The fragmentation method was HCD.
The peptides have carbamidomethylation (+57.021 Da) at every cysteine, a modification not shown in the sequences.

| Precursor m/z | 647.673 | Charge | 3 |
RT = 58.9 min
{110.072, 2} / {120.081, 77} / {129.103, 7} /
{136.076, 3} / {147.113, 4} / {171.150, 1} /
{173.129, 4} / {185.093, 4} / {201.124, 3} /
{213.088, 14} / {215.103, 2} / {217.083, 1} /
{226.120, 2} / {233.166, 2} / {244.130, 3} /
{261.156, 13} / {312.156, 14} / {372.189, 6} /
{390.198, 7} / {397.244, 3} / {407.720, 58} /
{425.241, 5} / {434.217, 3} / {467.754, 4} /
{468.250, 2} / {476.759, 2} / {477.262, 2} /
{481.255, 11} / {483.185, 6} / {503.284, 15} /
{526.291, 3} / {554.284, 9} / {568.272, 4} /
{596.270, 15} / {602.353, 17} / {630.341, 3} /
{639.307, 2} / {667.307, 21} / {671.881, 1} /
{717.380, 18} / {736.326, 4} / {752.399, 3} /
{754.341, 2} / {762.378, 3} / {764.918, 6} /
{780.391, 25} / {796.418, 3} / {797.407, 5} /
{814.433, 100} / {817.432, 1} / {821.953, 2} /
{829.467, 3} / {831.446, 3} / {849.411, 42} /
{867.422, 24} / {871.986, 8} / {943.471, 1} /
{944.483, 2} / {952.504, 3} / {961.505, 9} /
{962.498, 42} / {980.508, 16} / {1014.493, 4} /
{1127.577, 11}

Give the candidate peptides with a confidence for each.
SEEHLALSLFPDVLENK [99%]

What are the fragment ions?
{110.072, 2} immonium H / {120.081, 77} immonium F / {129.103, 7} y1-H2O /
{136.076, 3} ? / {147.113, 4} y1 / {171.150, 1} ? /
{173.129, 4} int LS-CO / {185.093, 4} int PD-CO / {201.124, 3} int LS /
{213.088, 14} int PD / {215.103, 2} int DV / {217.083, 1} b2 /
{226.120, 2} ? / {233.166, 2} ? / {244.130, 3} y2-NH3 /
{261.156, 13} y2 / {312.156, 14} int PDV / {372.189, 6} y3-H2O /
{390.198, 7} y3 / {397.244, 3} ? / {407.720, 58} y7²⁺ /
{425.241, 5} int PDVL / {434.217, 3} b8²⁺ / {467.754, 4} ? /
{468.250, 2} ? / {476.759, 2} ? / {477.262, 2} ? /
{481.255, 11} y8²⁺ / {483.185, 6} b4 / {503.284, 15} y4 /
{526.291, 3} ? / {554.284, 9} int PDVLE / {568.272, 4} a5 /
{596.270, 15} b5 / {602.353, 17} y5 / {630.341, 3} ? /
{639.307, 2} a6 / {667.307, 21} b6 / {671.881, 1} ? /
{717.380, 18} y6 / {736.326, 4} ? / {752.399, 3} a7 /
{754.341, 2} ? / {762.378, 3} b7-H2O / {764.918, 6} ? /
{780.391, 25} b7 / {796.418, 3} y7-H2O / {797.407, 5} y7-NH3 /
{814.433, 100} y7 / {817.432, 1} ? / {821.953, 2} ? /
{829.467, 3} ? / {831.446, 3} ? / {849.411, 42} b8-H2O /
{867.422, 24} b8 / {871.986, 8} ? / {943.471, 1} ? /
{944.483, 2} y8-NH3 / {952.504, 3} ? / {961.505, 9} y8 /
{962.498, 42} b9-H2O / {980.508, 16} b9 / {1014.493, 4} ? /
{1127.577, 11} b10

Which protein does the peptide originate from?
Interleukin-18 receptor accessory protein (IL18RAP, O95256), residues 429 to 445.